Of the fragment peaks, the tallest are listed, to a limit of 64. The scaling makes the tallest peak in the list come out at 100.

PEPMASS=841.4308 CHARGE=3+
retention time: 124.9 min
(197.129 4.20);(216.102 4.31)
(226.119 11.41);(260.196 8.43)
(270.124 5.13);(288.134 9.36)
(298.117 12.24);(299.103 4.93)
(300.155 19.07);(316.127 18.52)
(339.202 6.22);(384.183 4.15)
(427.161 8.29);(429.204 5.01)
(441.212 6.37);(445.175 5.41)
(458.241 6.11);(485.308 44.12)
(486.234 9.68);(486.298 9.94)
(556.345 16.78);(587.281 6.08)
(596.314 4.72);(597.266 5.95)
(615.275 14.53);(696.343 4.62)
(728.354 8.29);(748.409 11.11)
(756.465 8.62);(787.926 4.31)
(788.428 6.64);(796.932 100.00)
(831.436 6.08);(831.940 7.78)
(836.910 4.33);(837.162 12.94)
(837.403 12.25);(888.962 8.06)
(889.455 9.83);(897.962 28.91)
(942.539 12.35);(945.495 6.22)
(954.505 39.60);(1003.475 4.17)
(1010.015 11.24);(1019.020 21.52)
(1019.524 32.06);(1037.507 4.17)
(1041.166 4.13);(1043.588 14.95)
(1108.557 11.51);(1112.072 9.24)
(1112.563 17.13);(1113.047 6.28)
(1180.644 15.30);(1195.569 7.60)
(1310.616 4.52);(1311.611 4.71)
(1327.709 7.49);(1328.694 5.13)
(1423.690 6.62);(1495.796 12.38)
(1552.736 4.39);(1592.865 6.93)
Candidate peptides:
- GLEWELDSPPAFHTWTVAPQIK: 99%
Mass error: +2.5 ppm
Intensity explained: 80%
Backbone bonds with an ion: 14 of 21
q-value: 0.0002
Protein: Cytochrome c oxidase subunit 1 (ctaD, A0A9E4KAW6)
Measured neutral mass: 2521.271 Da
Order not shown by the fragments: G1-E3, D7-S8, P10-A11, T16-V17, P19-Q20, I21-K22
Fragment ions: {"260.196": "y2 +IK", "485.308": "y4 +PQ", "556.345": "y5 +A", "756.465": "y7 +TV", "942.539": "y8 +W", "1043.588": "y9 +T", "1180.644": "y10 +H", "1327.709": "y11 +F", "1495.796": "y13 +PA", "748.409": "y13^2", "1592.865": "y14 +P", "796.932": "y14^2", "897.962": "y16^2 +DS", "954.505": "y17^2 +L", "1019.020": "y18^2 +E", "1112.072": "y19^2 +W", "300.155": "b3 +GLE", "486.234": "b4 +W", "615.275": "b5 +E", "728.354": "b6 +L", "1195.569": "b11", "787.926": "y14-H2O^2", "788.428": "y14-NH3^2", "831.436": "y15-H2O^2", "831.940": "y15-NH3^2", "888.962": "y16-H2O^2", "889.455": "y16-NH3^2", "945.495": "y17-H2O^2", "1010.015": "y18-H2O^2", "597.266": "b5-H2O", "458.241": "a4", "587.281": "a5", "226.119": "int(PQ)", "270.124": "int(TW-H2O)", "288.134": "int(TW)", "298.117": "int(EW-H2O)", "316.127": "int(EW)", "339.202": "int(PQI)", "427.161": "int(EWE-H2O)", "445.175": "int(EWE)", "1019.524": "y18^2 isotope"}

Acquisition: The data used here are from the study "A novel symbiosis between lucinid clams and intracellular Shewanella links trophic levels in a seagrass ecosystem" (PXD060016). Experimental condition: organism: Loripes orbiculatus with symbionts (Candidatus Thiodiazotropha taylori, Shewanella sp.); material: gill tissue; setting: intertidal seagrass sediment. Digest: trypsin. Recorded with HCD fragmentation (instrument: Q Exactive HF).